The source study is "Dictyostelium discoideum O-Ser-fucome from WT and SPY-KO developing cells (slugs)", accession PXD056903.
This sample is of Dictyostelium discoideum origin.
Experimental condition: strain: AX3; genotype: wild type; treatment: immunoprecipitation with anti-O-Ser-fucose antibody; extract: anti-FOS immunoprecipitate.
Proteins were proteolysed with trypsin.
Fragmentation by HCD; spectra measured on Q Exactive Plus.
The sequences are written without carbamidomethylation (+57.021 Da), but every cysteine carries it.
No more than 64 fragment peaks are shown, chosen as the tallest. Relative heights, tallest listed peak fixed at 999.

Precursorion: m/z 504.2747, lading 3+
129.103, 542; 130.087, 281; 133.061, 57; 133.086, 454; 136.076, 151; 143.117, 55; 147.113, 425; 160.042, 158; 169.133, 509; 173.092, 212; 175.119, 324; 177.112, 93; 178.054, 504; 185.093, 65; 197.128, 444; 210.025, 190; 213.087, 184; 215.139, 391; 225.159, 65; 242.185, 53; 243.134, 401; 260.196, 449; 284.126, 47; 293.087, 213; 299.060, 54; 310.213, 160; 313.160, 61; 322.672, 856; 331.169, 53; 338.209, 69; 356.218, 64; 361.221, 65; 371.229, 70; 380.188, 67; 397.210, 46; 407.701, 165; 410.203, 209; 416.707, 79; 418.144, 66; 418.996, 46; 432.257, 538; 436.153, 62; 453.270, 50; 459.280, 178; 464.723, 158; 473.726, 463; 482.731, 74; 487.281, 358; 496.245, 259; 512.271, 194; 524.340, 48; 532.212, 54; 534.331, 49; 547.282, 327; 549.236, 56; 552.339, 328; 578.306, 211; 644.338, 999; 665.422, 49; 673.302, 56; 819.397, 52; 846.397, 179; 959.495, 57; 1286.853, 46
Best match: EILPVLSDPDASVR
Confidence in the match: 99%
Formula: C66H111N17O23; Share of listed intensity explained: 41%; Protein match: Transportin (tnpo, Q55CQ7); Location: 92-105; Species: Dictyostelium discoideum; Measured neutral mass: 1509.802 Da; Order not fixed by the main ion series: E1-I2, S12-V13
Peaks accounted for:
175.119 y1
215.139 a2
243.134 b2
284.126 int(PDA)
310.213 int(LPV)
322.672 y6^2
338.209 b3-H2O
356.218 b3
361.221 y3
380.188 y7^2
432.257 y4
453.270 b4
512.271 int(PVLSD)
534.331 b5-H2O
547.282 y5
552.339 b5
578.306 y11^2
644.338 y6
665.422 b6
846.397 y8